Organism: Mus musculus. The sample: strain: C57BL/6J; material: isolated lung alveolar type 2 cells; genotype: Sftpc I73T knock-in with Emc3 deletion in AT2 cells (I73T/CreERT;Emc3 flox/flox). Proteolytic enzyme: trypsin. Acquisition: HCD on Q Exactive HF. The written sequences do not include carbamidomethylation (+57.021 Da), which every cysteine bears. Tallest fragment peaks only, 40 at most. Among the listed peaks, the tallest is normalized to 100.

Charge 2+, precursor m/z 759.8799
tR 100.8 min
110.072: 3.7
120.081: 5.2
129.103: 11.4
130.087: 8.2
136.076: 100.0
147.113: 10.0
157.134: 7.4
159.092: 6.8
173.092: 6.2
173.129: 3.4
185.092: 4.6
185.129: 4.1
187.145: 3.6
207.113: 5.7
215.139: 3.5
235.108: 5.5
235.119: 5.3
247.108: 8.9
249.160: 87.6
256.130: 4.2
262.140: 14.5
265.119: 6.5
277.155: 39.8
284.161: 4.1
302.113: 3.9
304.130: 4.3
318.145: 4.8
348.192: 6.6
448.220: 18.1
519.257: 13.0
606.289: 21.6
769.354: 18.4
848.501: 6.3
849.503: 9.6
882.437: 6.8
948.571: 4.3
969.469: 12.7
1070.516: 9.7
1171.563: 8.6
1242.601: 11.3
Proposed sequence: LYATTSLYSAWDK
How sure: confident
Other candidates: nothing close
Modifications: none
Chemical formula: C71H103N15O22
Mass error: +3.3 ppm
Share of listed intensity explained: 82%
Backbone bonds with an ion: 11 of 12
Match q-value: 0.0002
Protein match: Methanethiol oxidase (Selenbp1, P17563)
Location: 399-411
Protein's organism: Mus musculus
Observed mass: 1517.745 Da
Peaks accounted for: 147.113 y1, 262.140 y2, 448.220 y3, 519.257 y4, 606.289 y5, 769.354 y6, 882.437 y7, 969.469 y8, 1070.516 y9, 1171.563 y10, 1242.601 y11, 277.155 b2, 348.192 b3, 129.103 y1-H2O, 130.087 y1-NH3, 249.160 a2, 173.092 internal AT, 207.113 internal YA-CO, 235.108 internal YA, 302.113 internal WD, 136.076 imm. Y, 159.092 imm. W